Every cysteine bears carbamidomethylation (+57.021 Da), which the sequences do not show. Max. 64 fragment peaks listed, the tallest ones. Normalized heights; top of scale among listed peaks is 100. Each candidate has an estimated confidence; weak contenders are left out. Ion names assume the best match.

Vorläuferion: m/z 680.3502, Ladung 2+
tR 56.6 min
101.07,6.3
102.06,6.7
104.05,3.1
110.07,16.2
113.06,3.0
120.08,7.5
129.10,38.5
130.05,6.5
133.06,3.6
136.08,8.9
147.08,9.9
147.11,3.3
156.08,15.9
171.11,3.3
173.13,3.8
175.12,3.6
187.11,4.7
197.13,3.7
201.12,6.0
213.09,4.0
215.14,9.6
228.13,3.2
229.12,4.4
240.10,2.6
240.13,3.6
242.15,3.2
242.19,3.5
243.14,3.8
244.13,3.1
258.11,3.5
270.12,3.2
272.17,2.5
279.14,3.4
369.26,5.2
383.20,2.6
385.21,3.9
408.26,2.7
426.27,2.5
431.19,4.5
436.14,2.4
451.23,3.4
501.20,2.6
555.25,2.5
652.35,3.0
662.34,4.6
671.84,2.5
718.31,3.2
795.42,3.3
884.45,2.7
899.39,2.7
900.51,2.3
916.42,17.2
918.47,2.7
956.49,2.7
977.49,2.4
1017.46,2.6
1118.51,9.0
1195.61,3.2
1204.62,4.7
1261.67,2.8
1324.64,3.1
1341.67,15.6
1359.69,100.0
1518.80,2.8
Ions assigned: y1 (156.08), y2 (270.12), y3 (383.20), y5 (555.25), y6 (718.31), y8 (916.42), y9 (1017.46), y10 (1118.51), b2 (242.19), b9 (977.49), b11 (1204.62), y8-NH3 (899.39), b4-H2O (426.27), precursor-NH3²⁺ (671.84), precursor (1359.69), imm. H (110.07), imm. Y (136.08)
Peptide call: KLTTPTYGDLNH [0.99]
Modifications: none
Calculated monoisotopic mass: 1358.6830 Da
Precursor error: +2.1 ppm
Share of listed intensity explained: 46%
Backbone bonds with an ion: 8 of 11
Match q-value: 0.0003
Order not fixed by the main ion series: K1-L2, P5-T6, G8-D9

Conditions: Taxon: Mus musculus. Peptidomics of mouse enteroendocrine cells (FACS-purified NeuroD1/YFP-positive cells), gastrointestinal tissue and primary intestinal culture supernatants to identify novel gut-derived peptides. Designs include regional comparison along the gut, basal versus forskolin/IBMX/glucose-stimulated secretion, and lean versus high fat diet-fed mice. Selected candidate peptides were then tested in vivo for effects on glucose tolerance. Digestion: none; peptides measured without protease treatment. Instrument = Q Exactive.